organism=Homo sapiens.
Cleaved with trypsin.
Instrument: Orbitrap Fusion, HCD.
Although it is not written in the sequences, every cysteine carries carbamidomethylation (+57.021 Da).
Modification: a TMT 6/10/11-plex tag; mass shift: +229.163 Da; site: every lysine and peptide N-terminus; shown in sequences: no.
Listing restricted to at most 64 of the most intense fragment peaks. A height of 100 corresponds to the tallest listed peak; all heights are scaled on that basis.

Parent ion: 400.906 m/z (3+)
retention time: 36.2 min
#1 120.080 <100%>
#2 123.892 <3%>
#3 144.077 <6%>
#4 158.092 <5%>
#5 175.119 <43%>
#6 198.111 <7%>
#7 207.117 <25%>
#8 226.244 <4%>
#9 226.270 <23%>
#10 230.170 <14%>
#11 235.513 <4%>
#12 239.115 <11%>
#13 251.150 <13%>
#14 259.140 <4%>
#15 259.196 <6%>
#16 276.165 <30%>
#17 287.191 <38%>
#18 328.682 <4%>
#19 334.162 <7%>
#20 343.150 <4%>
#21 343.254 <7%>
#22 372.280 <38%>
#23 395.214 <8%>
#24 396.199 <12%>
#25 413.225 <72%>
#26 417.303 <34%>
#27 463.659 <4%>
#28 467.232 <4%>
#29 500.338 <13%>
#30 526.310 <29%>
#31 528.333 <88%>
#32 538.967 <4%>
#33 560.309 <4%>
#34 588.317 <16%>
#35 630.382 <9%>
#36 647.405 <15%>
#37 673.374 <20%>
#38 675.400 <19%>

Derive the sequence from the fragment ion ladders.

The precursor at m/z 400.906 with charge 3+ has a neutral mass of 1199.696 Da.

y series, C-terminal end first, starting from the mass of water plus a proton (19.018):
y1 175.119: +156.101 = R
y2 276.165: +101.046 = T
y3 413.225: +137.060 = H
y4 526.310: +113.085 = L/I
y5 673.374: +147.064 = F
Subtract the last y ion from the whole peptide (MH+): 527.33 = a gap, left open

The b-ion series, read from the N-terminus, with a start of 1.007 (one proton):
b1 287.191: +286.184 = G with the terminal +229.16
b3 528.333: +241.142 = tentatively L/I + Q, order unknown
b4 675.400: +147.067 = F

From these steps alone: G[gap 241.142]FLHTR. I and L are not distinguished.

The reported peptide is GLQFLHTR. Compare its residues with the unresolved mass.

241.142: LQ, 241.143 by calculation
Calculated mass 1199.698 Da; observed 1199.696 Da.

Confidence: 99%
Fragment matches: 120.080 [immonium F], 528.333 [b3], 413.225 [y3], 175.119 [y1], 372.280 [a2], 287.191 [b1], 276.165 [y2], 526.310 [y4], 207.117 [y3++], 673.374 [y5], 675.400 [b4], 647.405 [a4], 230.170 [whole tag], 500.338 [a3], 251.150 [internal-LH], 396.199 [y3-NH3], 239.115 [internal-HT], 395.214 [y3-H2O], 198.111 [y3-H2O++], 259.196 [a1], 158.092 [y1-NH3], 328.682 [y5-NH3++], 259.140 [y2-NH3]